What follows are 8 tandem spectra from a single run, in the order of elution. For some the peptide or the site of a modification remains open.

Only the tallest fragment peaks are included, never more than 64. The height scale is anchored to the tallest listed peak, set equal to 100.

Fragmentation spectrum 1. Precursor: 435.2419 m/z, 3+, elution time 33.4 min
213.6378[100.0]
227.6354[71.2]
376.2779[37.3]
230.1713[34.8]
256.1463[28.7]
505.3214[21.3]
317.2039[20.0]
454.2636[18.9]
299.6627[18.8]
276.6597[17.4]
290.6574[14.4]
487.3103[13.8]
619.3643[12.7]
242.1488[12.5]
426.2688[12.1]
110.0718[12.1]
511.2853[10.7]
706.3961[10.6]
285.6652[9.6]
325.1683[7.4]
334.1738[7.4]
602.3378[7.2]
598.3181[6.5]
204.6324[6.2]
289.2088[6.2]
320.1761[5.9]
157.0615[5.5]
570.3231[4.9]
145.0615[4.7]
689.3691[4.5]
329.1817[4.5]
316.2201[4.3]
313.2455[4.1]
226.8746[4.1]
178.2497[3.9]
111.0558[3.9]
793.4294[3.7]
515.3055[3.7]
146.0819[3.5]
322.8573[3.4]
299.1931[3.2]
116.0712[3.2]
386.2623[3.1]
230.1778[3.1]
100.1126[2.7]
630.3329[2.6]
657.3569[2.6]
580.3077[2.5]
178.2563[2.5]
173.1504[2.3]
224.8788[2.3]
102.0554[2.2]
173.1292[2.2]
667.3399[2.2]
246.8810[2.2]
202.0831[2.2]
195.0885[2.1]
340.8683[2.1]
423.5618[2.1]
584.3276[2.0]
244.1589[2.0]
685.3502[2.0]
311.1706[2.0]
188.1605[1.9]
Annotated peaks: y1 (376.2779) | y2 (505.3214) | y3 (619.3643) | y4 (706.3961) | y5 (793.4294) | b1 (317.2039) | b2 (454.2636) | b2(2+) (227.6354) | b3 (511.2853) | b3(2+) (256.1463) | b4 (598.3181) | b4(2+) (299.6627) | b5 (685.3502) | y2-H2O (487.3103) | y2-H2O(2+) (244.1589) | y3-NH3 (602.3378) | y4-NH3 (689.3691) | b4-H2O (580.3077) | b4-H2O(2+) (290.6574) | b5-H2O (667.3399) | b5-H2O(2+) (334.1738) | a1 (289.2088) | a2 (426.2688) | a4 (570.3231) | a5 (657.3569) | int(GS) (145.0615) | int(HG) (195.0885) | int(SN) (202.0831) | imm(E) (102.0554) | imm(H) (110.0718) | cleaved tag (230.1713)
Peptide matches:
1) (tmt)-SHGSSNEK(tmt), 99%
Bonds covered: 7 of 7 | Protein match: Phosphate acyltransferase (plsX, B8FRS7)

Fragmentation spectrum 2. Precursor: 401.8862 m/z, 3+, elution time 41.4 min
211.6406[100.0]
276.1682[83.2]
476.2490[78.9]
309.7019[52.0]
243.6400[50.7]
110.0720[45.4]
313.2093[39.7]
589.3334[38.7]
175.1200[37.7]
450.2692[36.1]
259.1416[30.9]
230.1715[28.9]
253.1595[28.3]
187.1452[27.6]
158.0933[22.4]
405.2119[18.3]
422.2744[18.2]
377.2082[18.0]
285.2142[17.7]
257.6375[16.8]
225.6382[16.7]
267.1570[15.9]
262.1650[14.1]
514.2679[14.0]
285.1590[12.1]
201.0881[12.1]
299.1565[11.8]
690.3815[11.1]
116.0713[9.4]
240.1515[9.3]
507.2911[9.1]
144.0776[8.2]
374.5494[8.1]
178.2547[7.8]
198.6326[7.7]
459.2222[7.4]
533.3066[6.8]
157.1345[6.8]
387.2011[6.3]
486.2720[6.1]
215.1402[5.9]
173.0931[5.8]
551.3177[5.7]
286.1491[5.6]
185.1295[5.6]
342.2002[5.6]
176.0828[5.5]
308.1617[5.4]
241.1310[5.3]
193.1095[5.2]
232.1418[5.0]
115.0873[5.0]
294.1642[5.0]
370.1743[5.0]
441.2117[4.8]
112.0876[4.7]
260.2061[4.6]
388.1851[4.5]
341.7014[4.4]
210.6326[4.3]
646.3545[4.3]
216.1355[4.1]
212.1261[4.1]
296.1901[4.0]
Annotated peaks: y1 (175.1200) | y2 (276.1682) | y3 (405.2119) | y4 (476.2490) | y5 (589.3334) | y6 (690.3815) | b1 (377.2082) | b2 (514.2679) | b2(2+) (257.6375) | b3(2+) (308.1617) | y1-NH3 (158.0933) | y2-NH3 (259.1416) | y3-H2O (387.2011) | y3-NH3 (388.1851) | y4-NH3 (459.2222) | b2-CH4SO (450.2692) | b3-CH4SO (551.3177) | b3-H2O(2+) (299.1565) | a2 (486.2720) | int(LA-CO) (157.1345) | int(AE-CO) (173.0931) | int(LA) (185.1295) | int(TL-CO) (187.1452) | int(AE) (201.0881) | int(TL) (215.1402) | imm(H) (110.0720) | imm(R-NH3) (112.0876) | cleaved tag (230.1715)
Peptide matches:
1) (tmt)-M(ox)HTLAETR, 99%
Bonds covered: 7 of 7 | Protein match: GCN5-related N-acetyltransferase (Dhaf_2123, B8FS21)

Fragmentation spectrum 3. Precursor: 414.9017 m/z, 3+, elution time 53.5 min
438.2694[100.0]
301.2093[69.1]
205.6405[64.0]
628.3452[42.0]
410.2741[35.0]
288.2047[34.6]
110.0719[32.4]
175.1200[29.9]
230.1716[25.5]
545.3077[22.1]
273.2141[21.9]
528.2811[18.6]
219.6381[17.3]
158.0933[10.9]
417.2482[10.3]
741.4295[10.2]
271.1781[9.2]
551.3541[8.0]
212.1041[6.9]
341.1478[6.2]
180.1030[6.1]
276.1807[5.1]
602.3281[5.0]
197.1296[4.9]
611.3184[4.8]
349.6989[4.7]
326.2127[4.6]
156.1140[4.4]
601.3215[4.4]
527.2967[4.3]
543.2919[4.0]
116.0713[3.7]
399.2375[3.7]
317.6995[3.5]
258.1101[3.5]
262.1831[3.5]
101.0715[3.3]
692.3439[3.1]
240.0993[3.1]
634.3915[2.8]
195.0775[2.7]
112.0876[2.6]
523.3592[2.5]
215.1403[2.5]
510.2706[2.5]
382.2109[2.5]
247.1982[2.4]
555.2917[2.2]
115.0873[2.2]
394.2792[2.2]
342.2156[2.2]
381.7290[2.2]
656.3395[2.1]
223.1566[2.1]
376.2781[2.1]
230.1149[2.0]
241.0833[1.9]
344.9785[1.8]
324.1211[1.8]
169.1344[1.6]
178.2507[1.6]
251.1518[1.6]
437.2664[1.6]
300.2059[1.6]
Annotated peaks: y1 (175.1200) | y2 (288.2047) | y3 (417.2482) | y4 (545.3077) | y5 (692.3439) | b1 (301.2093) | b2 (438.2694) | b2(2+) (219.6381) | b3 (551.3541) | b3(2+) (276.1807) | b4(2+) (349.6989) | y1-NH3 (158.0933) | y2-NH3 (271.1781) | y3-H2O (399.2375) | y4-H2O (527.2967) | y4-NH3 (528.2811) | y5-CH4SO (628.3452) | y6-CH4SO (741.4295) | b4-CH4SO (634.3915) | a1 (273.2141) | a2 (410.2741) | a3 (523.3592) | int(HL-CO) (223.1566) | int(QE-CO) (230.1149) | int(QE-H2O) (240.0993) | int(HL) (251.1518) | int(QE) (258.1101) | imm(Q) (101.0715) | imm(H) (110.0719) | imm(R-NH3) (112.0876) | cleaved tag (230.1716)
Peptide matches:
1) (tmt)-AHLM(ox)QELR, 99%
Bonds covered: 7 of 7 | Protein match: ATP-dependent DNA helicase (Dhaf_1514, B8FP41)

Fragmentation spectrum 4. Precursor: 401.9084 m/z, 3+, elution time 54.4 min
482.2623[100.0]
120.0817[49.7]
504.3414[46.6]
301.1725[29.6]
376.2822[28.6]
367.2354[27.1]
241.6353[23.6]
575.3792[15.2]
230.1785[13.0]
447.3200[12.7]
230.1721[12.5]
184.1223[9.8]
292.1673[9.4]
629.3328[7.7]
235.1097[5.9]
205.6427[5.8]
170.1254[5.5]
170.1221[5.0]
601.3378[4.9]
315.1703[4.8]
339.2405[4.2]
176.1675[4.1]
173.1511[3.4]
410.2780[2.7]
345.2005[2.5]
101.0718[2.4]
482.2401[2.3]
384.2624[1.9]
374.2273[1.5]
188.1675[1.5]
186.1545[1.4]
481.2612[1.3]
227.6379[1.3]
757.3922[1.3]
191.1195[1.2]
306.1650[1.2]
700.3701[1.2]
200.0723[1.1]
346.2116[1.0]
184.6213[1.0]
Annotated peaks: y1 (376.2822) | y2 (447.3200) | y3 (504.3414) | y4 (575.3792) | b1 (367.2354) | b1(2+) (184.1223) | b2 (482.2623) | b2(2+) (241.6353) | b3 (629.3328) | b3(2+) (315.1703) | b4 (700.3701) | b5 (757.3922) | b3-H2O(2+) (306.1650) | a1 (339.2405) | a3 (601.3378) | imm(F) (120.0817) | cleaved tag (230.1721)
Peptide matches:
1) (tmt)-HDFAGAK(tmt), 90%
Bonds covered: 6 of 6 | Protein match: 3-chloro-4-hydroxyphenylacetate reductive dehalogenase (cprA, P81594)

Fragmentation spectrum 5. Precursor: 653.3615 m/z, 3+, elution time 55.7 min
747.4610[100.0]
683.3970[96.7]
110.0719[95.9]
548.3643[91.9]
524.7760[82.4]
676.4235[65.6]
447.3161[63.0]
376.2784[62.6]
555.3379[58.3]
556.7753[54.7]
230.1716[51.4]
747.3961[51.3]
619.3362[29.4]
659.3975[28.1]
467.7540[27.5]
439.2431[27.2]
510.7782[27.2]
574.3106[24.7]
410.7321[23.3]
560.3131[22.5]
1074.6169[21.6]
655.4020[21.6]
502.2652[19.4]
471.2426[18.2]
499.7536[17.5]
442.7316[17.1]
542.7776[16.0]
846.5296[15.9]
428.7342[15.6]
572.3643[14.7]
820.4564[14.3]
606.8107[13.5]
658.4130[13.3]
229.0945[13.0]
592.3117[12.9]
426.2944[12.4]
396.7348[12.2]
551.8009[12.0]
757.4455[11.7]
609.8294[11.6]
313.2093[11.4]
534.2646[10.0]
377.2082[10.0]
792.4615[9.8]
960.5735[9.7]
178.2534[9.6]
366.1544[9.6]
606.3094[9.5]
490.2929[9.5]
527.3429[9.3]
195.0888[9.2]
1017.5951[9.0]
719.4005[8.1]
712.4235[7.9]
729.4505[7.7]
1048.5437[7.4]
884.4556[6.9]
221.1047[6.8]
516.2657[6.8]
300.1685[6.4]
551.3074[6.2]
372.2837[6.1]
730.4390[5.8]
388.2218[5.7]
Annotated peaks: y1 (376.2784) | y2 (447.3161) | y3 (548.3643) | y4 (676.4235) | y5 (747.4610) | y6 (846.5296) | y7 (960.5735) | y8 (1017.5951) | y9 (1074.6169) | b1 (377.2082) | b2 (490.2929) | b3 (619.3362) | b4 (747.3961) | b5 (884.4556) | b5(2+) (442.7316) | b6(2+) (471.2426) | b7(2+) (499.7536) | b8(2+) (556.7753) | b9(2+) (606.3094) | y4-H2O (658.4130) | y4-NH3 (659.3975) | y5-H2O (729.4505) | y5-NH3 (730.4390) | b2-CH4SO (426.2944) | b3-CH4SO (555.3379) | b4-CH4SO (683.3970) | b5-CH4SO (820.4564) | b8-CH4SO (1048.5437) | a4 (719.4005) | int(HG) (195.0888) | int(GGN) (229.0945) | int(HGGN) (366.1544) | imm(H) (110.0719) | cleaved tag (230.1716) | b9(2+) 13C (606.8107)
Peptide matches:
1) (tmt)-M(ox)LEQHGGNVAQTAK(tmt), 99%
Bonds covered: 13 of 13 | Protein match: Sigma54 specific transcriptional regulator, Fis family (Dhaf_4608, B8FXK8)

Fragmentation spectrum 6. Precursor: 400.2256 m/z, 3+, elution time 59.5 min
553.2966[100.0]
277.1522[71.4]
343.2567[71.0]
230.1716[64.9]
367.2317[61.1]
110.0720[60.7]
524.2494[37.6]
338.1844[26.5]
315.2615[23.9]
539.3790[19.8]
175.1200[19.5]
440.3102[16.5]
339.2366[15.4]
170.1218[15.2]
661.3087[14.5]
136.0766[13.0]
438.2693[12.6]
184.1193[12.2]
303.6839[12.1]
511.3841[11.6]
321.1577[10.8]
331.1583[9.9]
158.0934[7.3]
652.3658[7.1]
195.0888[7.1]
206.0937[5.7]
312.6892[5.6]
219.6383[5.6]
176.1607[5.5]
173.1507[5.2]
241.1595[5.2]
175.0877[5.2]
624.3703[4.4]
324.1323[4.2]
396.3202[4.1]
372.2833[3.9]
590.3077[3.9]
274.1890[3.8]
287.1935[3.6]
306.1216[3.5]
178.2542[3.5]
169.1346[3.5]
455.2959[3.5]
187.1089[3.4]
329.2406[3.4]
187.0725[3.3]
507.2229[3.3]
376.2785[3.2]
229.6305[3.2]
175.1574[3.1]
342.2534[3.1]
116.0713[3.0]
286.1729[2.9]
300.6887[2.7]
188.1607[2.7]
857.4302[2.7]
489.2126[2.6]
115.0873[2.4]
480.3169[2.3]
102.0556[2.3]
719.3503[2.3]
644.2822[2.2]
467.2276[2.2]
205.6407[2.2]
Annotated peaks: y1 (175.1200) | y2 (274.1890) | y4 (590.3077) | y5 (719.3503) | b1 (367.2317) | b1(2+) (184.1193) | b2 (480.3169) | y1-NH3 (158.0934) | a1 (339.2366) | imm(E) (102.0556) | imm(H) (110.0720) | cleaved tag (230.1716)
Peptide matches:
1) (tmt)-HIENW(ox)VR, 45%

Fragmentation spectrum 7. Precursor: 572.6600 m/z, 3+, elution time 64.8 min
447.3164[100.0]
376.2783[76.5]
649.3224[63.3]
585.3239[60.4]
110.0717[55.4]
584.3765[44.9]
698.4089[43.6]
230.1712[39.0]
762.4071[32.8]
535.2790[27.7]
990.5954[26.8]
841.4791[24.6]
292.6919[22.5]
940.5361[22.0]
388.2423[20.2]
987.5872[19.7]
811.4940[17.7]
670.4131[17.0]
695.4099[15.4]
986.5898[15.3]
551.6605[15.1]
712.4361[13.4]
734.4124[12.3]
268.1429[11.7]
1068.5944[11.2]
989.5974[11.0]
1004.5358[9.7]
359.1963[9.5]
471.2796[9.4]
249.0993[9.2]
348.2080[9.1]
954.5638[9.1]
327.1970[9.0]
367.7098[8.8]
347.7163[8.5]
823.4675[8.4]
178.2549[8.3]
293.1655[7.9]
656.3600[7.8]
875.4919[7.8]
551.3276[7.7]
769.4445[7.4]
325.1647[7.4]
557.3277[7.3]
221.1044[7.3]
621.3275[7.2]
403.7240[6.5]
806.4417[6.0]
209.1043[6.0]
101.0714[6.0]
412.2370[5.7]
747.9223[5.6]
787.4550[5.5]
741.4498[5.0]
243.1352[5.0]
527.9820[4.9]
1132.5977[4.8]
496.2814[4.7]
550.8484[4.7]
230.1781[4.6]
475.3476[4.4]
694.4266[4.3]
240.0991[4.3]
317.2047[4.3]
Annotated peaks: y1 (376.2783) | y2 (447.3164) | y3 (584.3765) | y3(2+) (292.6919) | y4 (712.4361) | y5 (841.4791) | y6 (954.5638) | b1 (317.2047) | b2 (388.2423) | b3 (535.2790) | b4 (649.3224) | b5 (762.4071) | b6 (875.4919) | b7 (1004.5358) | b8 (1132.5977) | y4-H2O (694.4266) | y4-NH3 (695.4099) | y4-NH3(2+) (348.2080) | y5-H2O (823.4675) | y5-H2O(2+) (412.2370) | y9-NH3(2+) (656.3600) | b3-CH4SO (471.2796) | b4-CH4SO (585.3239) | b5-CH4SO (698.4089) | b6-CH4SO (811.4940) | b7-CH4SO (940.5361) | b8-CH4SO (1068.5944) | a4 (621.3275) | a5 (734.4124) | precursor-CH4SO(3+) (551.3276) | int(HA) (209.1043) | int(IE) (243.1352) | imm(Q) (101.0714) | imm(H) (110.0717) | cleaved tag (230.1712) | precursor-CH4SO(3+) 13C (551.6605)
Peptide matches:
1) (tmt)-SAM(ox)NIIEQHAK(tmt), 99%
Bonds covered: 10 of 10 | Protein match: Acyl-CoA dehydrogenase domain protein (Dhaf_4530, B8FWN3)

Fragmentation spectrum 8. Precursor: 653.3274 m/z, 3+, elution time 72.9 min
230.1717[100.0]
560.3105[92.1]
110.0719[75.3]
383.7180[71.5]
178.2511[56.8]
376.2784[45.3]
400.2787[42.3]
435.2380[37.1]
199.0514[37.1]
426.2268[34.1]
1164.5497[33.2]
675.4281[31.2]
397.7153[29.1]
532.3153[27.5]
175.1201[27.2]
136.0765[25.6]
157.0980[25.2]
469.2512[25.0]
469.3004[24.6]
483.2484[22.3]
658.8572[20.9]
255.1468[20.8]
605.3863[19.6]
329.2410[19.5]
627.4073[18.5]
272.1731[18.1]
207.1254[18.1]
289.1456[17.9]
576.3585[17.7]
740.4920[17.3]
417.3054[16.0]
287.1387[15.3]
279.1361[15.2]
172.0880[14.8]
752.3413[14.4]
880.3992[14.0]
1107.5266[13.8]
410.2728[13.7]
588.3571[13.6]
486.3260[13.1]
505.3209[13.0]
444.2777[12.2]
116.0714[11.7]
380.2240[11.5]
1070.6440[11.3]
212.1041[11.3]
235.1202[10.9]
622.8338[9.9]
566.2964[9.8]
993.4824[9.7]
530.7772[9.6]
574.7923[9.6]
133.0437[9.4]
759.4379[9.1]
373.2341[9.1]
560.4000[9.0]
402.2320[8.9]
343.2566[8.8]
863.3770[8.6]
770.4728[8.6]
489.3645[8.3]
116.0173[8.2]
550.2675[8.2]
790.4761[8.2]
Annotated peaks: y1 (175.1201) | y2 (272.1731) | y3 (435.2380) | y4 (550.2675) | y5 (752.3413) | y6 (880.3992) | y7 (993.4824) | y8 (1107.5266) | y9 (1164.5497) | b1 (329.2410) | b2 (400.2787) | b3 (560.3105) | b5(2+) (397.7153) | b6(2+) (426.2268) | b7(2+) (483.2484) | y2-NH3 (255.1468) | y6-NH3 (863.3770) | a3 (532.3153) | int(PH-CO) (207.1254) | int(PH) (235.1202) | imm(H) (110.0719) | imm(C(cam)) (133.0437) | imm(Y) (136.0765) | cleaved tag (230.1717)
Peptide matches:
1) (tmt)-VAC(cam)PHGNIQW(ox)DYPR, 90%
Bonds covered: 12 of 13 | Protein match: Ferredoxin-like protein (Dhaf_2773, B8FX78)

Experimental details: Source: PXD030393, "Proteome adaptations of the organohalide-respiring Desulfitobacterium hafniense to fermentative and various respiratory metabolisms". The biological material was derived from Desulfitobacterium hafniense DCB-2. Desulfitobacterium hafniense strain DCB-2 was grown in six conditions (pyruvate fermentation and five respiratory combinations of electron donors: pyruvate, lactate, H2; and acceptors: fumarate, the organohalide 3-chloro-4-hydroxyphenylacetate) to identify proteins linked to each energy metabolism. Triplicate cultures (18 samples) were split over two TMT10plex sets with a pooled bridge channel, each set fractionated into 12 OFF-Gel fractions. Experimental condition: strain: DCB-2; material: cells; extract: OFF-Gel peptide fraction; fraction: 09. Enzyme used for proteolysis: trypsin. Fragmentation by HCD; spectra measured on Orbitrap Fusion Lumos.